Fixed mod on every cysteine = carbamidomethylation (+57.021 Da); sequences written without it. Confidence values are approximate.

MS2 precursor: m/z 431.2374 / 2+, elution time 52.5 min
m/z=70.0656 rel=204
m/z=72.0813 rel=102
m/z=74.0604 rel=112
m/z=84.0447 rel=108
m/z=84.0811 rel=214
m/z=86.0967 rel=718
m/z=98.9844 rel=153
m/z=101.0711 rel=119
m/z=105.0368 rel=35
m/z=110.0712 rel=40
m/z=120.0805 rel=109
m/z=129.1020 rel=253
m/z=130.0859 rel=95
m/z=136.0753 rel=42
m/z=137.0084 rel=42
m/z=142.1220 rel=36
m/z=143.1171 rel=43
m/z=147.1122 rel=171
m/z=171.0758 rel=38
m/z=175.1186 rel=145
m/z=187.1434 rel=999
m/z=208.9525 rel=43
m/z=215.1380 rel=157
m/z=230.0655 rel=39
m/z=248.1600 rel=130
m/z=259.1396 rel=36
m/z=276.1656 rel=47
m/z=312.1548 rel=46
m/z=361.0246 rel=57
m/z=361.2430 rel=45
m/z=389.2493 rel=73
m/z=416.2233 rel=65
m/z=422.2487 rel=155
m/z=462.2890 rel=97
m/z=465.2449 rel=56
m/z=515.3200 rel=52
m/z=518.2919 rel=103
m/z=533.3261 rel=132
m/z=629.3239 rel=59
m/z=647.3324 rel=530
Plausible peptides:
1. TIEELTR | very high, 98%
Calculated mass: 860.4603 Da | Explained intensity: 54% | Cleavages seen: 5 of 6 | Precursor neutral mass: 860.460 Da
Peak identities: {"74.06": "a1+", "84.04": "immonium E-H2O", "86.10": "immonium L/I", "175.12": "y1+", "187.14": "a2+", "215.14": "b2+", "259.14": "y2-NH3+", "276.17": "y2+", "389.25": "y3+", "518.29": "y4+", "629.32": "y5-H2O+", "647.33": "y5+"}

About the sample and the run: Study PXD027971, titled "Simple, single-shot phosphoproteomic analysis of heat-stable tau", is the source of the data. The study's record names Macaca mulatta and Rattus norvegicus. Proteins were proteolysed with trypsin. MS used: Q Exactive.